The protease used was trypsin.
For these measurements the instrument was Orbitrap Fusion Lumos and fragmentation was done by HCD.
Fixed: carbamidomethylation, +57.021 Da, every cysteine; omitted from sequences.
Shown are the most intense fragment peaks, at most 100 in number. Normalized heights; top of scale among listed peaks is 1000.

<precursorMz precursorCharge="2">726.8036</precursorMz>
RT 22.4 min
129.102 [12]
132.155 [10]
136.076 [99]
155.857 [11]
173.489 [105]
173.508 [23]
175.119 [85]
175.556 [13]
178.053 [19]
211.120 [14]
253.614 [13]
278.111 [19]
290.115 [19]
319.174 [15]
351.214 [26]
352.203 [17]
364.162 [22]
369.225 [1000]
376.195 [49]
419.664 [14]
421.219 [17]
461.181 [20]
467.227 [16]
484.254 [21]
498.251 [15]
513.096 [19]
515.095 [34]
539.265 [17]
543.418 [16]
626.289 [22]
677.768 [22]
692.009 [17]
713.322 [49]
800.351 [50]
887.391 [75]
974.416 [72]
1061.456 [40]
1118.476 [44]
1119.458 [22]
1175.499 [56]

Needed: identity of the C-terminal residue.
R = arginine.

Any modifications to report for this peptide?
No modifications to list.

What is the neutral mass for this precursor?
Multiplying (m/z − 1.00728) by 2 gives a neutral mass of 1451.593 Da.

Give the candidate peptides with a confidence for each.
GGYGGSSSSSSYGSGR
Confidence: 99%

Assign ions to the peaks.
imm Y	136.08
y1	175.12
y9	887.39
y10	974.42
y13	1175.50
y8	800.35
y4	376.20
y7	713.32
y12	1118.48
y11	1061.46
y6	626.29
b6-H2O	461.18
b3	278.11
y5	539.27
y3	319.17

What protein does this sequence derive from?
Heterogeneous nuclear ribonucleoprotein A1 (Hnrnpa1, P49312), residues 303 to 318 (other genes whose proteins hold it: 1).

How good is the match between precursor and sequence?
Expected m/z 726.8029; deviation +0.9 ppm.

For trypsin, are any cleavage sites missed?
No missed sites.

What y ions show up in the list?
y1, y3, y4, y5, y6, y7, y8, y9, y10, y11, y12 and y13.